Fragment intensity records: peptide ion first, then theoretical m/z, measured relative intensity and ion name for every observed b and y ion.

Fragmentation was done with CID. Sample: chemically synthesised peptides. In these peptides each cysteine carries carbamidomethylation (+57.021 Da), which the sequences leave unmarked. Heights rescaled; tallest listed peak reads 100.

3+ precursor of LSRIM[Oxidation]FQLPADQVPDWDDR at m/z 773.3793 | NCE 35
290.146 3 y2
402.170 9 y6 2+
405.173 1 y3
446.739 3 b7 2+
451.704 2 y7 2+
503.281 8 b8 2+
551.807 1 b9 2+
573.247 1 y9 2+
587.326 3 b10 2+
591.252 5 y4
608.765 2 y10 2+
617.344 3 b5
644.840 5 b11 2+
657.291 18 y11 2+
706.279 4 y5
708.869 21 b12 2+
713.833 6 y12 2+
758.403 58 b13 2+
764.412 6 b6
803.332 100 y6
806.929 2 b14 2+
864.443 2 b15 2+
892.471 6 b7
902.400 9 y7
957.483 3 b16 2+
1005.555 24 b8
1014.996 3 b17 2+
1030.459 4 y8
1059.507 1 y17 2+
1145.486 3 y9
1173.645 1 b10
1216.523 1 y10
1288.672 1 b11
1313.576 8 y11
1416.730 1 b12
1515.799 3 b13

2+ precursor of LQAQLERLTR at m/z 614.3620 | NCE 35
175.119 19 y1
242.150 69 b2
276.167 15 y2
313.187 27 b3
337.701 12 y5 2+
389.251 62 y3
394.243 8 y6 2+
420.240 8 b7 2+
441.246 19 b4
458.272 19 y7 2+
476.782 15 b8 2+
493.791 46 y8 2+
527.306 35 b9 2+
545.352 100 y4
554.330 23 b5
557.820 81 y9 2+
674.394 15 y5
683.372 23 b6
787.478 12 y6
839.473 35 b7
915.537 4 y7
952.557 46 b8
986.574 27 y8
1053.605 100 b9

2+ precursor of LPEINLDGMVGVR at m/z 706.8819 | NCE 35
211.144 2 b2
274.187 2 y2
331.209 10 y3
340.187 20 b3
430.277 8 y4
453.271 9 b4
537.292 1 y10 2+
561.318 6 y5
567.314 13 b5
601.814 2 y11 2+
618.339 41 y6
650.340 100 y12 2+
680.398 13 b6
733.366 50 y7
795.425 17 b7
846.450 26 y8
852.446 2 b8
960.493 66 y9
983.487 3 b9
1073.577 33 y10
1082.555 6 b10
1202.620 19 y11
1238.645 5 b12
1299.673 2 y12

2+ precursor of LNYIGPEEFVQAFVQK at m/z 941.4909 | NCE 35
275.171 1 y2
374.240 8 y3
391.198 20 b3
504.282 8 b4
521.308 9 y4
561.303 5 b5
592.345 8 y5
661.343 2 y11 2+
689.854 6 y12 2+
720.404 12 y6
746.396 16 y13 2+
787.398 2 b7
819.472 10 y7
827.927 31 y14 2+
884.949 2 y15 2+
916.441 3 b8
966.541 9 y8
1063.510 2 b9
1095.583 5 y9
1162.578 5 b10
1290.636 4 b11
1321.679 48 y11
1361.674 6 b12
1378.700 100 y12
1491.784 16 y13
1508.742 7 b13
1607.810 7 b14
1654.848 1 y14
1735.869 3 b15

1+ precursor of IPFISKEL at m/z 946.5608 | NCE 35
358.213 29 b3
389.239 6 y3
471.297 23 b4
476.271 20 y4
558.329 22 b5
589.356 17 y5
686.424 100 b6
736.424 15 y6
815.466 80 b7
833.477 28 y7

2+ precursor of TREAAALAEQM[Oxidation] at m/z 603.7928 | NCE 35
258.156 5 b2
294.112 20 y2
387.199 6 b3
392.719 3 b8 2+
423.154 17 y3
457.241 5 b9 2+
458.236 13 b4
494.192 79 y4
521.270 8 b10 2+
529.273 27 b5
553.269 1 y10 2+
600.310 2 b6
678.313 20 y6
713.394 100 b7
749.350 6 y7
784.431 68 b8
820.387 4 y8
913.474 47 b9
949.430 3 y9
1041.532 34 b10

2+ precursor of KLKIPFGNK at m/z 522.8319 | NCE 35
242.186 20 b2
261.156 2 y2
281.653 3 y5 2+
318.177 6 y3
338.195 3 y6 2+
364.247 1 b6 2+
370.281 13 b3
402.242 11 y7 2+
449.779 4 b8 2+
458.784 24 y8 2+
465.246 47 y4
483.365 28 b4
562.298 100 y5
675.382 43 y6
727.487 4 b6
784.508 5 b7
803.477 69 y7
898.551 17 b8
916.561 63 y8

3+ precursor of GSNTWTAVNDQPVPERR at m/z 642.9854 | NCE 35
331.220 2 y2
360.151 9 b4
377.222 2 y6 2+
441.251 16 y7 2+
498.765 2 y8 2+
546.231 11 b5
555.786 11 y9 2+
557.315 4 y4
605.320 15 y10 2+
691.363 100 y12 2+
718.315 2 b7
753.437 1 y6
784.402 68 y13 2+
817.384 2 b8
834.926 17 y14 2+
876.919 2 b16 2+
881.495 2 y7
891.948 8 y15 2+